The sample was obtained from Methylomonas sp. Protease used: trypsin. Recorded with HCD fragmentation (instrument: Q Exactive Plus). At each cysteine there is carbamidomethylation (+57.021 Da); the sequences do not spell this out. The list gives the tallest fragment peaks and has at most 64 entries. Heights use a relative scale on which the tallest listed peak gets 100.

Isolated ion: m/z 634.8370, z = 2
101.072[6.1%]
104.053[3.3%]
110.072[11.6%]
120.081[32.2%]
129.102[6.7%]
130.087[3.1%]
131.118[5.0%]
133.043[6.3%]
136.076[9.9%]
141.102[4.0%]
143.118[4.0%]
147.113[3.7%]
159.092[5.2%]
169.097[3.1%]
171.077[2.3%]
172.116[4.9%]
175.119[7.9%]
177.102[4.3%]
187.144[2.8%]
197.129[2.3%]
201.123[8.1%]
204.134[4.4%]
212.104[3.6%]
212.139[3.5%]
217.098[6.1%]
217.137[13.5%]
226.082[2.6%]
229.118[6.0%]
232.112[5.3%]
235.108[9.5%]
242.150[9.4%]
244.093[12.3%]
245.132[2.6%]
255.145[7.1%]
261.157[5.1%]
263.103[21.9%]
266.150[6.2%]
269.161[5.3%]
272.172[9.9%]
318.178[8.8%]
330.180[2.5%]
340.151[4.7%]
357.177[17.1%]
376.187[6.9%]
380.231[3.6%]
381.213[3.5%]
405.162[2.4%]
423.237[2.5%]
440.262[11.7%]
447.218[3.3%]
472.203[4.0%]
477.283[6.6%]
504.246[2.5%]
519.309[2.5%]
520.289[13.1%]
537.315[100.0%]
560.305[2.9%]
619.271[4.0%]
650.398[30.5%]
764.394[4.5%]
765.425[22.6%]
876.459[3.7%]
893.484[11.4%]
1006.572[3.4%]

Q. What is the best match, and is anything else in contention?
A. FDLQDIPPAPR (0.99)

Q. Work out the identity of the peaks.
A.
175.119  y1
272.172  y2
440.262  y4
537.315  y5
269.161  y5²⁺
650.398  y6
765.425  y7
893.484  y8
1006.572  y9
263.103  b2
376.187  b3
504.246  b4
619.271  b5
255.145  y2-NH3
423.237  y4-NH3
520.289  y5-NH3
876.459  y8-NH3
235.108  a2
141.102  int. PA-CO
169.097  int. PA
201.123  int. DL-CO
229.118  int. DL
242.150  int. LQ
244.093  int. QD
266.150  int. PPA
357.177  int. DLQ
472.203  int. DLQD
101.072  imm(Q)
120.081  imm(F)

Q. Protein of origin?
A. Chaperone protein DnaK (dnaK, A0A177M6J1, Methylomonas methanica), residues 457 to 467 (shared; other genes: 1).

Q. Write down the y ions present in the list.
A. y1, y2, y4, y5, y6, y7, y8 and y9.

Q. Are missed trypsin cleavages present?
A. No missed sites.